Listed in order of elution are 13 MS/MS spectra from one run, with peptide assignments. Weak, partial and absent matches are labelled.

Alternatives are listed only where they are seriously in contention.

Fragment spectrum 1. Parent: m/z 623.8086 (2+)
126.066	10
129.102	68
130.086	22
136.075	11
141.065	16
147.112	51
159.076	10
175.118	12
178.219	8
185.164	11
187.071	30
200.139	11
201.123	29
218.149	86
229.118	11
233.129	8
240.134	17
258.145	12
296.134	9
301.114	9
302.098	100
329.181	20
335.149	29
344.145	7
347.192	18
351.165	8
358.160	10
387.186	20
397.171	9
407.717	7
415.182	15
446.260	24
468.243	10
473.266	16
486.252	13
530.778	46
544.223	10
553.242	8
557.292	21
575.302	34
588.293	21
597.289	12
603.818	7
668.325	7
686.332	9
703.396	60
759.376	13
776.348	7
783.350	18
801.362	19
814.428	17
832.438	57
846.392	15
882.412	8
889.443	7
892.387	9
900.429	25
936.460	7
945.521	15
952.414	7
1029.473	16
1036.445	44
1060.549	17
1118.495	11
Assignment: AN[Deamidated]DLEKEVEAK [99%]
PTMs: deamidation on N2
Precursor mass error: -5.0 ppm
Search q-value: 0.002
From protein: Fused isobutyryl-CoA mutase (icmF, A5FHG1)
Peaks accounted for:
b3 302.098
y2 218.149
y1-H2O 129.102
y6 703.396
y7 832.438
y1 147.112
y9 2+ 530.778
y5 575.302
b2 187.071
y2-NH3 201.123
b8 900.429
y4 446.260
y1-NH3 130.086
y10 2+ 588.293
y5-H2O 557.292
a4 387.186
y3-H2O 329.181
b7 801.362
y3 347.192
b7-H2O 783.350
EK-H2O internal 240.134
y9 1060.549
y7-H2O 814.428
y8 2+ 473.266
b9 1029.473
b4 415.182
y8 945.521
DLEK internal 486.252
EK internal 258.145
y2-H2O 200.139
DL internal 229.118
DLE internal 358.160
b5 544.223
a2 159.076
b4-H2O 397.171
b8-H2O 882.412
N[Deamidated]DL internal 344.145
y7-H2O 2+ 407.717

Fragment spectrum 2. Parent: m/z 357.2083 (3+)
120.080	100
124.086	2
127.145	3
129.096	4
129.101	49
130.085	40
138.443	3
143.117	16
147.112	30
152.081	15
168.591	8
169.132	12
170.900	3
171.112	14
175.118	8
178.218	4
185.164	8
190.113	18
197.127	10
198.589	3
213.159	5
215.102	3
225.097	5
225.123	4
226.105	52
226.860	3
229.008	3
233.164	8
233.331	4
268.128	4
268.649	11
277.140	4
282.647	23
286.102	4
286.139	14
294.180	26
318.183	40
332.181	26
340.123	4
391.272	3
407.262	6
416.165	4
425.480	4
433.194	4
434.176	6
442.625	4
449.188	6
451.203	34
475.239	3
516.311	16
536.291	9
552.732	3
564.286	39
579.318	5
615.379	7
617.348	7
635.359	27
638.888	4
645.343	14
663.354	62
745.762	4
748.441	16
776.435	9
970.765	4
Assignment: [Acetyl]-HRDIVIFK [80%]
Peaks accounted for:
immonium F 120.080
b5 663.354
b3 2+ 226.105
y1-H2O 129.101
y1-NH3 130.085
b4 564.286
b3 451.203
y1 147.112
a5 635.359
y2 294.180
b5 2+ 332.181
b4 2+ 282.647
a6 748.441
a1 152.081
b5-H2O 645.343
a4 536.291
b6 776.435
b2 2+ 168.591
IV-CO internal 185.164
b3-NH3 434.176
y3 407.262
IV internal 213.159
b3-H2O 433.194

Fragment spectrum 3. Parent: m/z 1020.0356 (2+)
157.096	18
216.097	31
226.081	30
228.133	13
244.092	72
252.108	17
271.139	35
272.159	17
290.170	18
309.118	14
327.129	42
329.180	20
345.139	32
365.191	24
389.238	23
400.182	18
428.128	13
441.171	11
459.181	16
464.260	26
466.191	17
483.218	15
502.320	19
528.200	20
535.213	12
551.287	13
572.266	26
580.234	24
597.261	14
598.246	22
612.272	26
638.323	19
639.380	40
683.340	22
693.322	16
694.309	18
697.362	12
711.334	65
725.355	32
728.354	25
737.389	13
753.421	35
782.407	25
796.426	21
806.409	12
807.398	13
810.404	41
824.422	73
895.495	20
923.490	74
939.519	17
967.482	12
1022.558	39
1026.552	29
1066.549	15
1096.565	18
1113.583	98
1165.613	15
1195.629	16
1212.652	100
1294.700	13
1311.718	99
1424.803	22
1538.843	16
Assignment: GVNETNIVVSSSVNHLVE[Methyl]K [90%]
PTMs: methylation on E18
Precursor mass error: -6.3 ppm
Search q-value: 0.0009
From protein: Aspartate kinase (Fjoh_1216, A5FKM7)
Peaks accounted for:
y11 1212.652
y12 1311.718
y10 1113.583
NE internal 244.092
b7-NH3 711.334
NET-H2O internal 327.129
y5 639.380
y6 753.421
b3 271.139
NET internal 345.139
TN internal 216.097
NE-H2O internal 226.081
y9 1026.552
VNHL internal 464.260
b7 728.354
NHL internal 365.191
y3 389.238
b6-NH3 598.246
y13 1424.803
TNI internal 329.180
y4 502.320
y2 290.170
y10-NH3 1096.565
b4 400.182
b2 157.096
y8 939.519
y2-H2O 272.159
NH internal 252.108
y14 1538.843
NETN internal 459.181
y11-NH3 1195.629
b5-H2O 483.218
b6-H2O 597.261
NI internal 228.133
y12-NH3 1294.700

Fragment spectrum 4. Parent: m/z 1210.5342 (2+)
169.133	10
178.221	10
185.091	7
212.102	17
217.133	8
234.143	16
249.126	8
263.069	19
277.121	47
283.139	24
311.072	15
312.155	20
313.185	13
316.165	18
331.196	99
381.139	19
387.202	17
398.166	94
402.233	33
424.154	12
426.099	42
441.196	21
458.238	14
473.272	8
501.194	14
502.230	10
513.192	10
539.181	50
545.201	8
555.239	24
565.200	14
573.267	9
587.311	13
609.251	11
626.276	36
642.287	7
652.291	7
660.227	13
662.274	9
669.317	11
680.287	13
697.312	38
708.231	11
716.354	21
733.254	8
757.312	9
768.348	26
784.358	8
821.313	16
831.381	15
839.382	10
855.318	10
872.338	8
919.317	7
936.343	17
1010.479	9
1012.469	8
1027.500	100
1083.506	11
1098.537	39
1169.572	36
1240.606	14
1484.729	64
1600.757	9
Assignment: LM[Dioxidation]M[Oxidation]DPNADPFAAAPVDENAAPSK [90%]
PTMs: dioxidation on M2 and oxidation on M3
Precursor mass error: -5.5 ppm
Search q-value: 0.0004
From protein: Fe-S oxidoreductase-like protein (Fjoh_4583, A5FB45)
Peaks accounted for:
y10 1027.500
y3 331.196
DPNA internal 398.166
y15 1484.729
b4 539.181
b2 277.121
M[Dioxidation]M[Oxidation]D internal 426.099
y11 1098.537
PVDENA internal 626.276
y12 1169.572
y4 402.233
PNA internal 283.139
PVDEN internal 555.239
y7 716.354
PVDE internal 441.196
PVD internal 312.155
M[Oxidation]D internal 263.069
PFA internal 316.165
PFAA internal 387.202
b8 936.343
PN internal 212.102
b7 821.313
y2 234.143
y8 831.381
M[Dioxidation]M[Oxidation] internal 311.072
y13 1240.606
PFAAA internal 458.238
y6 587.311
y3-H2O 313.185
b3 424.154
y10-NH3 1010.479
b7-CH4SO 757.312
y5 473.272
b8-CH4SO 872.338
a2 249.126
b6-NH3 733.254
PS internal 185.091
PNADPF internal 642.287
b8-NH3 919.317

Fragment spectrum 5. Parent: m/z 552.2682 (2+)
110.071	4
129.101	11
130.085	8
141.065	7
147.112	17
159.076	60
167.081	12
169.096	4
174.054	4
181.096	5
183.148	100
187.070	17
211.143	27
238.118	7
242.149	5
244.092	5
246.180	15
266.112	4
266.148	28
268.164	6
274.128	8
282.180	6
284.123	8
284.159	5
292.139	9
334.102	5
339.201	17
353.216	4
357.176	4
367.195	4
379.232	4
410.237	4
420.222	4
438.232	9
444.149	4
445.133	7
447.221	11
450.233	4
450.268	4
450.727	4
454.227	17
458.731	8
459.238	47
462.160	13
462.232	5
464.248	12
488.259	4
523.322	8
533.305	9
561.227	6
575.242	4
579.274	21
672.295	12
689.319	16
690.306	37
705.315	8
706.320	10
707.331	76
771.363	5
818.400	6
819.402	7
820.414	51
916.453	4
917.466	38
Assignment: DAPIQDW[Dioxidation]VK [90%]
PTMs: dioxidation on W7
Precursor mass error: -6.9 ppm
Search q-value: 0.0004
From protein: Isocitrate dehydrogenase [NADP] (Fjoh_2181, A5FHV4)
Peaks accounted for:
PI-CO internal 183.148
y5 707.331
a2 159.076
y6 820.414
y7 2+ 459.238
y7 917.466
y5-NH3 690.306
PI internal 211.143
y4 579.274
y1 147.112
b2 187.070
PIQD internal 454.227
PIQ internal 339.201
y5-H2O 689.319
y2 246.180
QDW[Dioxidation] internal 462.160
PIQDW[Dioxidation] internal 672.295
y3 464.248
y1-H2O 129.101
y3-NH3 447.221
y1-NH3 130.085
b3 284.123
QDW[Dioxidation]V internal 561.227
API internal 282.180
PIQDW[Dioxidation]V internal 771.363
DW[Dioxidation] internal 334.102
IQ internal 242.149
QD internal 244.092
b3-H2O 266.112
y7-NH3 2+ 450.727
APIQ internal 410.237
y7-H2O 2+ 450.233
AP internal 169.096
IQD internal 357.176
IQDW[Dioxidation] internal 575.242

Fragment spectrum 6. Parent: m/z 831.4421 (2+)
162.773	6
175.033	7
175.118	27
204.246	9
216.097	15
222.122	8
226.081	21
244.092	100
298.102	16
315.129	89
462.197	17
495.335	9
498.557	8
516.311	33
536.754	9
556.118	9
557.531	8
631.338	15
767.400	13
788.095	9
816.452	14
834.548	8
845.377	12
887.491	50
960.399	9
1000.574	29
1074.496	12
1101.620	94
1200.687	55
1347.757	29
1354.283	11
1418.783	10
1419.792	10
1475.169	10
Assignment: NEAFVTLAK[Carbamidomethyl]DLVER [75%]
Peaks accounted for:
b2 244.092
y9 1101.620
b3 315.129
y10 1200.687
y7 887.491
y4 516.311
y11 1347.757
y8 1000.574
y1 175.118
b2-H2O 226.081
b4 462.197
b3-NH3 298.102
a2 216.097
y5 631.338
y6 816.452
y12 13C 1419.792
y12 1418.783

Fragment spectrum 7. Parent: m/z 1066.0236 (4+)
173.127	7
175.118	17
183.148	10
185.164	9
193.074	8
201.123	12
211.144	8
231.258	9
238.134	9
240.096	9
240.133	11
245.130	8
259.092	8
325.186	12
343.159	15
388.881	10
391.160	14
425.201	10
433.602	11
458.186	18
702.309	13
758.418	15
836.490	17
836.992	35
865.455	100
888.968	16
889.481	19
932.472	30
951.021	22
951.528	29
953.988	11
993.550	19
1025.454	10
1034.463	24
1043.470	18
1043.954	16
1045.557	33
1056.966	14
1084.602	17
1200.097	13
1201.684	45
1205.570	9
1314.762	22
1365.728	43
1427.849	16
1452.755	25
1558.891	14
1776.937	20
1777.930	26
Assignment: TGSYLTEKEQDNLVN[Deamidated]GLFAC[Carbamidomethyl]KDPNISPFQKPTFITMR [45%]; else TGSYLTEKEQDN[Deamidated]LVNGLFAC[Carbamidomethyl]KDPNISPFQKPTFITMR [10%]
Peaks accounted for (best match):
y7 865.455
y11 1365.728
y15 13C 1777.930
y12 1452.755
y15 1776.937
y8 993.550
y1 175.118
y15 2+ 888.968
DNL internal 343.159
b4-H2O 391.160
PNI internal 325.186

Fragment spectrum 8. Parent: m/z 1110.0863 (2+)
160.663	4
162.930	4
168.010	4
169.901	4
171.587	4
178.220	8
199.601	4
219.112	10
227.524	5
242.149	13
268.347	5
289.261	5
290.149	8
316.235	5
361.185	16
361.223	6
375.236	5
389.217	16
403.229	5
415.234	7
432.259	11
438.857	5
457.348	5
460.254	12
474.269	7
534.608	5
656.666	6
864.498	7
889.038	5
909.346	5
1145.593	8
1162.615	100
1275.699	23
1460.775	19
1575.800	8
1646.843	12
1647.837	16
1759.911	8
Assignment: AVAFAIADGQLPSNTGAGYVIR[Dimethyl] [40%]
Peaks accounted for:
y11 1162.615
y12 1275.699
y14 1460.775
y16 13C 1647.837
b4 389.217
b3 242.149
b5 460.254
y16 1646.843
a5 432.259
AF internal 219.112
y11-NH3 1145.593
y17 1759.911
AFA internal 290.149
y15 1575.800
y8 864.498
a4 361.223
AFAI internal 403.229
y2 316.235

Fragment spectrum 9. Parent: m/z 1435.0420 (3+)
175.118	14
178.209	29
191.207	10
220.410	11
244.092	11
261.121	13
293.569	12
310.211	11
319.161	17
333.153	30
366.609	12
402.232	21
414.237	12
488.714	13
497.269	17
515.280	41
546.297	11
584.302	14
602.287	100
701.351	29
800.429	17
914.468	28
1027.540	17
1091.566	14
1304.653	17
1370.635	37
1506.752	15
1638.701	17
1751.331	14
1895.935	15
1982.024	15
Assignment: KEHVNLQIETFQNSNAPYLGNPLENFNYLNVVPENSR with an M+1 precursor [55%]
Peaks accounted for:
y5 602.287
y6 701.351
y8 914.468
y11 1304.653
y7 800.429
y9 1027.540
y33-H2O 2+ 1895.935
b9 1091.566
y1 175.118
PY internal 261.121
EN internal 244.092
b9 2+ 546.297

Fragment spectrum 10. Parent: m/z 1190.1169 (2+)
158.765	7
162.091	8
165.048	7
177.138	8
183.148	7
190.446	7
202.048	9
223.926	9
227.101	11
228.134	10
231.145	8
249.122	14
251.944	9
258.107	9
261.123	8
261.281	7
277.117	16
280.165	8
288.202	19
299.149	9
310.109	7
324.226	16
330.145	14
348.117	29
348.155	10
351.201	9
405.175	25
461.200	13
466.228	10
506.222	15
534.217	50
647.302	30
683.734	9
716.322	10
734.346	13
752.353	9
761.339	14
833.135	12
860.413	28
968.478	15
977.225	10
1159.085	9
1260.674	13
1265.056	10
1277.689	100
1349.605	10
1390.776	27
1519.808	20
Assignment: [Delta:H(2)C(2)]-YSAGELNVEIPVIISNHNDLR [90%]
PTMs: an acetaldehyde adduct on the N-terminus
Precursor mass error: -1.6 ppm
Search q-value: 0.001
From protein: Formyltetrahydrofolate deformylase (purU, A5FHG8)
Peaks accounted for:
y11 1277.689
b5 534.217
b6 647.302
b8 860.413
y12 1390.776
b4 405.175
y13 1519.808
y2 288.202
b2 277.117
a5 506.222
y8 968.478
b7 761.339
b3-H2O 330.145
a2 249.122
y11-NH3 1260.674
b3 348.155
LN internal 228.134
AGE internal 258.107
a1 162.091

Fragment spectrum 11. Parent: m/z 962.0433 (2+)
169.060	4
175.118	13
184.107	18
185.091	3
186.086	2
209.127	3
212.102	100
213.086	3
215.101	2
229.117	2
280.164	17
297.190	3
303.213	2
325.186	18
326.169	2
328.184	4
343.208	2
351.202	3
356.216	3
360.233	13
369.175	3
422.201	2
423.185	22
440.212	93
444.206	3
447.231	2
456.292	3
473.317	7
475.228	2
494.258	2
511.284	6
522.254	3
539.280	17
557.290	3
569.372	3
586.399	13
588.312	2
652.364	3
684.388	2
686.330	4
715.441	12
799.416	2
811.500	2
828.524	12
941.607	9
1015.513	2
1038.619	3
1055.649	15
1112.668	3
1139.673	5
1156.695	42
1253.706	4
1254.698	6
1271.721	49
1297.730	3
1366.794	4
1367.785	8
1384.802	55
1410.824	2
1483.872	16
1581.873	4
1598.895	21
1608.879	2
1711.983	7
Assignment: [Delta:H(2)C(2)]-ANIDVLDTNLLELLGKR [85%]
PTMs: an acetaldehyde adduct on the N-terminus
Precursor mass error: -6.0 ppm
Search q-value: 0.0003
From protein: chorismate mutase (Fjoh_0514, A5FML3)
Peaks accounted for:
b2 212.102
b4 440.212
y12 1384.802
y11 1271.721
y10 1156.695
b4-NH3 423.185
y14 1598.895
b3 325.186
a2 184.107
b5 539.280
y13 1483.872
y9 1055.649
y3 360.233
y5 586.399
y1 175.118
y7 828.524
y6 715.441
y8 941.607
y12-NH3 1367.785
y4 473.317
y15 1711.983
y11-NH3 1254.698
a5 511.284
y10-NH3 1139.673
y14-NH3 1581.873
y11-H2O 1253.706
y12-H2O 1366.794
IDV internal 328.184
LDTN internal 444.206
b5-NH3 522.254
y5-NH3 569.372
b6 652.364
y9-NH3 1038.619
y4-NH3 456.292
LLE internal 356.216
a3 297.190
DV internal 215.101
y3-NH3 343.208
y2 303.213
b4-H2O 422.201
y7-NH3 811.500
ID internal 229.117
y12-NH3 2+ 684.388

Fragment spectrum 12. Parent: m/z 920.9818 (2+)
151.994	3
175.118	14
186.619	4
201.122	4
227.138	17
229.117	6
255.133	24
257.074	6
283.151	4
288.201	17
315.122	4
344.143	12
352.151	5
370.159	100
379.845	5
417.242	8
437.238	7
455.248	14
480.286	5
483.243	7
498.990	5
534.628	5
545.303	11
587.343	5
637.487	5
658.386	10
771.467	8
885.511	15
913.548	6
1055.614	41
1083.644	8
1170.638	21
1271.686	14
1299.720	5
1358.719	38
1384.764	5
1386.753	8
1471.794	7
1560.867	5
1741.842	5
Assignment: [Delta:H(2)C(2)]-LDDISTDGLNLIQEIR [85%]
PTMs: an acetaldehyde adduct on the N-terminus
Precursor mass error: -4.8 ppm
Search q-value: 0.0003
From protein: Probable transaldolase (tal, A5FB46)
Peaks accounted for:
b3 370.159
y9 1055.614
y12 1358.719
b2 255.133
y10 1170.638
y2 288.201
a2 227.138
y7 885.511
y11 1271.686
a4 455.248
y1 175.118
DDI internal 344.143
y4 545.303
y5 658.386
y6 771.467
y3 417.242
y13 1471.794
b4 483.243
DI internal 229.117
b3-H2O 352.151
IS internal 201.122

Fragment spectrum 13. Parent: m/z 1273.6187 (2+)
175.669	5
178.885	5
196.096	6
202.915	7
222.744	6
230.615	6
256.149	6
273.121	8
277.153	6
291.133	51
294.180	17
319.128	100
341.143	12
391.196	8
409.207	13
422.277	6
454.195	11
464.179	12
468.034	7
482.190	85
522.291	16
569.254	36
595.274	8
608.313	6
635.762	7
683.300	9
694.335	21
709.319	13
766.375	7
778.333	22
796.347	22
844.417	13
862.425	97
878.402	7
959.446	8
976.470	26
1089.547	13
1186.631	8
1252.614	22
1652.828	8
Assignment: [Delta:H(2)C(2)]-EYYLNSVANTIYLNPAGDLDFK [90%]
PTMs: an acetaldehyde adduct on the N-terminus
Precursor mass error: -5.8 ppm
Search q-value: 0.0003
From protein: Signal peptide peptidase A, SppA, 67K type (Fjoh_1718, A5FJ70)
Peaks accounted for:
b2 319.128
y8 862.425
b3 482.190
a2 291.133
PAGDLD internal 569.254
y9 976.470
b6-H2O 778.333
y11 1252.614
b6 796.347
y6 694.335
y2 294.180
y4 522.291
y10 1089.547
y8-H2O 844.417
y3 409.207
b5 709.319
b3-H2O 464.179
PAGD internal 341.143
a3 454.195
b4 595.274
y3-H2O 391.196
y9-NH3 959.446
y2-NH3 277.153

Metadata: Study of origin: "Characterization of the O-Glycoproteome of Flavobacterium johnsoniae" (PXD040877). The biological material was derived from Flavobacterium johnsoniae UW101. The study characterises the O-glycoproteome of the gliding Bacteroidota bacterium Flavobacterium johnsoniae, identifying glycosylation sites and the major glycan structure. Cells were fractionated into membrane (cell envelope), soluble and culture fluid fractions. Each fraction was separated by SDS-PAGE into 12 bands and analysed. Sample details: strain: UW101; material: soluble fraction; extract: SDS-PAGE gel bands, trypsin digest. Enzymatic digestion was performed using trypsin. MS/MS acquired on Orbitrap Fusion Lumos.